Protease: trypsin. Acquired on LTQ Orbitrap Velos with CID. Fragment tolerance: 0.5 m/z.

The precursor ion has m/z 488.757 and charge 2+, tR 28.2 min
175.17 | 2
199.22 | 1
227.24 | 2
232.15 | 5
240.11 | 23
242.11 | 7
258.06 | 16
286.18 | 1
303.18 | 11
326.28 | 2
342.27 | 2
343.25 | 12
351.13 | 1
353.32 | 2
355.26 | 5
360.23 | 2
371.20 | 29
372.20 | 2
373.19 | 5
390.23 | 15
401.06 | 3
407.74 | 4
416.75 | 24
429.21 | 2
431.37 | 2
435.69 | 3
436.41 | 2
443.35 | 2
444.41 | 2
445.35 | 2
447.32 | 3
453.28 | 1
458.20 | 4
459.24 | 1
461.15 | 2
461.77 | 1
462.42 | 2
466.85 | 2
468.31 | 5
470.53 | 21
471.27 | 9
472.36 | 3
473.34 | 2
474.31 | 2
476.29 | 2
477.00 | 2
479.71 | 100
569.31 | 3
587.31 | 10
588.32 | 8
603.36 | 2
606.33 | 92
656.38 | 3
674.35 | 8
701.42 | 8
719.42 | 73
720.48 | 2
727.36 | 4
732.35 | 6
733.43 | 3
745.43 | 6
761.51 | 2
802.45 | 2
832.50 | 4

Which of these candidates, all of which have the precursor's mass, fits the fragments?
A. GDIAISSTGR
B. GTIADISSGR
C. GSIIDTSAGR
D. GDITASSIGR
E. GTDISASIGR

The answer is C. Looking at matched b and y ions, we get 6 for A, 7 for B, 15 for C, 6 for D and 5 for E.

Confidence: 0.99
Ion assignments: y2 at 232.15 | b3-H2O at 240.11 | b3 at 258.06 | y3 at 303.18 | a4 at 343.25 | y7²⁺ at 360.23 | b4 at 371.20 | y4-NH3 at 373.19 | y4 at 390.23 | y8²⁺ at 416.75 | b5-H2O at 468.31 | y5-NH3 at 474.31 | prec-H2O²⁺ at 479.71 | b6-H2O at 569.31 | b6 at 587.31 | y6 at 606.33 | b7-H2O at 656.38 | b7 at 674.35 | y7-H2O at 701.42 | y7 at 719.42 | y7 isotope at 720.48 | b8-H2O at 727.36 | b8 at 745.43 | y8 at 832.50